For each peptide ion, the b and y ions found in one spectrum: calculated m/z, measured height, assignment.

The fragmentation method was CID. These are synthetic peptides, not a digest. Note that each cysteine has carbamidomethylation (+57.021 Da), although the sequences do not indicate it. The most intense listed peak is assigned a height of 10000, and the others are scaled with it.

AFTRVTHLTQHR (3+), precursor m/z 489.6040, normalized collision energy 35
175.119  1743 "y1"
219.113  864 "b2"
238.634  46 "b4++"
271.146  560 "y4++"
288.169  297 "b5++"
312.178  952 "y2"
320.160  400 "b3"
327.688  2485 "y5++"
338.692  109 "b6++"
396.217  2350 "y6++"
407.222  7139 "b7++"
440.236  3271 "y3"
463.764  5562 "b8++"
476.262  1190 "b4"
496.275  66 "y8++"
514.288  2189 "b9++"
541.284  10000 "y4"
574.326  843 "y9++"
575.330  457 "b5"
578.317  1580 "b10++"
624.850  5571 "y10++"
646.847  2676 "b11++"
654.368  5215 "y5"
676.378  2125 "b6"
698.384  1177 "y11++"
791.427  640 "y6"
813.437  3242 "b7"
892.475  40 "y7"
1027.568  82 "b9"
1155.627  191 "b10"

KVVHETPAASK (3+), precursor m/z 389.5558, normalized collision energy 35
147.113  647 "y1"
164.123  114 "b3++"
232.653  1735 "b4++"
234.145  1134 "y2"
237.140  6431 "y5++"
287.663  1652 "y6++"
297.174  2815 "b5++"
305.182  1060 "y3"
327.239  1126 "b3"
347.698  6635 "b6++"
352.185  1779 "y7++"
420.714  2657 "y8++"
431.743  1361 "b8++"
464.298  2431 "b4"
467.261  2051 "b9++"
470.248  2907 "y9++"
473.272  10000 "y5"
510.777  3028 "b10++"
519.783  5907 "y10++"
574.320  2762 "y6"
593.341  783 "b5"
694.388  687 "b6"
703.362  707 "y7"
862.478  94 "b8"
939.489  71 "y9"

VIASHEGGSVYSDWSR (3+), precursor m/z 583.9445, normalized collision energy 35
175.119  175 "y1"
213.160  865 "b2"
262.151  321 "y2"
282.132  203 "y4++"
284.197  300 "b3"
319.169  91 "b6++"
371.229  123 "b4"
376.190  163 "b8++"
407.180  4397 "y6++"
419.706  1027 "b9++"
448.230  1794 "y3"
469.241  3674 "b10++"
500.230  335 "y8++"
508.288  764 "b5"
550.772  3887 "b11++"
557.252  721 "y10++"
563.257  2285 "y4"
594.288  364 "b12++"
637.330  228 "b6"
650.289  5352 "y5"
651.802  1327 "b13++"
690.302  197 "y12++"
694.352  460 "b7"
733.818  481 "y13++"
744.841  685 "b14++"
751.373  481 "b8"
769.337  10000 "y14++"
788.357  409 "b15++"
813.353  6191 "y6"
825.879  462 "y15++"
838.405  1519 "b9"
912.421  198 "y7"
937.474  2754 "b10"
1056.474  16 "y9"
1100.537  264 "b11"
1113.496  10 "y10"
1187.569  55 "b12"
1302.596  8 "b13"

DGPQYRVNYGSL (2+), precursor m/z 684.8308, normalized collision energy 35
219.134  661 "y2"
270.108  79 "b3"
276.155  954 "y3"
359.169  13 "b6++"
398.167  388 "b4"
439.219  2047 "y4"
465.725  155 "b8++"
486.251  181 "y8++"
547.257  2020 "b9++"
550.280  102 "y9++"
553.262  2155 "y5"
561.230  1478 "b5"
575.767  2057 "b10++"
598.807  2927 "y10++"
619.283  10000 "b11++"
627.317  1521 "y11++"
652.330  1356 "y6"
717.331  1514 "b6"
808.431  2213 "y7"
816.400  3586 "b7"
930.443  5098 "b8"
971.495  1809 "y8"
1093.506  4548 "b9"
1099.553  102 "y9"
1150.528  1744 "b10"
1196.606  49 "y10"
1237.560  202 "b11"

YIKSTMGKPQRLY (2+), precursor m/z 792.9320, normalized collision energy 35
277.155  159 "b2"
295.165  33 "y2"
391.199  3 "b7++"
402.740  21 "y6++"
405.250  258 "b3"
431.251  69 "y7++"
451.266  438 "y3"
455.247  22 "b8++"
492.282  618 "b4"
496.771  93 "y8++"
547.295  195 "y9++"
579.325  222 "y4"
590.811  536 "y10++"
593.329  388 "b5"
654.858  3447 "y11++"
676.378  10000 "y5"
702.395  3882 "b12++"
711.400  731 "y12++"
724.370  1126 "b6"
781.391  261 "b7"
804.473  838 "y6"
861.494  3960 "y7"
909.486  3494 "b8"
992.535  1918 "y8"
1006.539  91 "b9"
1093.582  2152 "y9"
1134.598  255 "b10"
1180.614  4275 "y10"
1290.699  77 "b11"
1308.709  915 "y11"
1403.783  7 "b12"
1421.793  18 "y12"

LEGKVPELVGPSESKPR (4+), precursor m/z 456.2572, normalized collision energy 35
136.589  7 "y2++"
175.119  18 "y1"
206.119  2 "y5+++"
214.629  53 "b4++"
235.129  37 "y6+++"
243.134  773 "b2"
244.153  386 "y4++"
264.163  2 "b5++"
267.480  153 "y7+++"
272.172  143 "y2"
300.155  38 "b3"
308.674  21 "y5++"
319.510  169 "y9+++"
352.190  39 "y6++"
357.205  176 "y10+++"
377.211  323 "b7++"
400.717  510 "y7++"
428.250  208 "b4"
429.227  1670 "y8++"
432.570  670 "y12+++"
433.753  679 "b8++"
465.593  47 "y13+++"
478.762  1289 "y9++"
483.287  177 "b9++"
487.299  88 "y4"
508.291  87 "y14+++"
511.798  206 "b10++"
517.619  23 "b15+++"
527.298  10000 "y15+++"
527.319  10000 "b5"
535.304  838 "y10++"
549.970  191 "b16+++"
570.312  2920 "y16+++"
599.825  191 "y11++"
603.840  39 "b12++"
616.341  19 "y5"
624.372  159 "b6"
648.351  1639 "y12++"
668.361  79 "b13++"
697.886  457 "y13++"
703.373  59 "y6"
711.877  13 "b14++"
753.414  285 "b7"
800.426  42 "y7"
857.448  41 "y8"
866.498  210 "b8"
956.516  5 "y9"
965.567  22 "b9"
1022.588  4 "b10"

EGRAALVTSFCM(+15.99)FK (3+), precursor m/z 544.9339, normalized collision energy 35
187.071  14 "b2"
221.112  12 "y3++"
243.127  144 "b5++"
294.181  109 "y2"
301.127  99 "y4++"
343.172  24 "b3"
349.203  407 "b7++"
374.661  285 "y5++"
399.727  551 "b8++"
414.210  105 "b4"
418.177  517 "y6++"
441.217  213 "y3"
443.243  432 "b9++"
468.701  1250 "y7++"
485.247  147 "b5"
516.777  422 "b10++"
518.236  418 "y8++"
574.778  38 "y9++"
596.793  1456 "b11++"
598.331  609 "b6"
601.247  928 "y4"
670.310  10000 "b12++"
697.399  779 "b7"
723.865  44 "y12++"
743.844  1254 "b13++"
748.316  787 "y5"
752.376  127 "y13++"
798.447  232 "b8"
835.348  635 "y6"
885.479  150 "b9"
936.395  493 "y7"
1032.547  15 "b10"
1035.464  6 "y8"
1148.548  3 "y9"
1339.613  3 "b12"